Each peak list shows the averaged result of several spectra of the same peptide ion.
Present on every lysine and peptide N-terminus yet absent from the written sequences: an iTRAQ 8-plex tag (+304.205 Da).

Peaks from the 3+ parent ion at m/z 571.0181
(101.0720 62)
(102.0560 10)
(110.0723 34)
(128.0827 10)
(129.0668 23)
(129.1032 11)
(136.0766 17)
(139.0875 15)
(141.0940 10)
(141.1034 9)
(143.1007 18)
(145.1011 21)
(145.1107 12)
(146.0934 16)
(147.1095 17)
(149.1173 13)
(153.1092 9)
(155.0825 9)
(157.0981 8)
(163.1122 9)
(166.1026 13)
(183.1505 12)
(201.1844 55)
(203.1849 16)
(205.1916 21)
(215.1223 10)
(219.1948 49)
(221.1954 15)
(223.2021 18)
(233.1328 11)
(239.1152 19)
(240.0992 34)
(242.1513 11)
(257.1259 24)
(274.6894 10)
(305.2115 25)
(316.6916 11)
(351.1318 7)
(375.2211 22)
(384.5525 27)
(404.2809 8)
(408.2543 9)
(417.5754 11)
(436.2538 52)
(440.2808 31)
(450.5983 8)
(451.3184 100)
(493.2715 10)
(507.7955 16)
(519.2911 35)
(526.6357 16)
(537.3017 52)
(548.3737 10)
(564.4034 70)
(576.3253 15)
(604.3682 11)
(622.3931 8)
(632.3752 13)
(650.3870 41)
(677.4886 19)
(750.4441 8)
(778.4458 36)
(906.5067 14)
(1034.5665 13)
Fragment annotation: 451.3184 y1 +K; 564.4034 y2 +I; 677.4886 y3 +I; 436.2538 b1 +M; 537.3017 b2 +T; 650.3870 b3 +L; 778.4458 b4 +Q; 906.5067 b5 +Q; 1034.5665 b6 +Q; 519.2911 b2-H2O; 632.3752 b3-H2O; 622.3931 a3; 750.4441 a4; 101.0720 Q immonium; 305.2115 whole tag
Sequence: MTLQQQIIK [0.99]
Molecular formula: C62[13C]14H135N19[15N]2O20S | Bond coverage: 8 of 8 | Species: Escherichia coli | Stretches of unproven order: none

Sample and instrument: The sample was taken from Escherichia coli. Tandem mass spectra were obtained by HCD.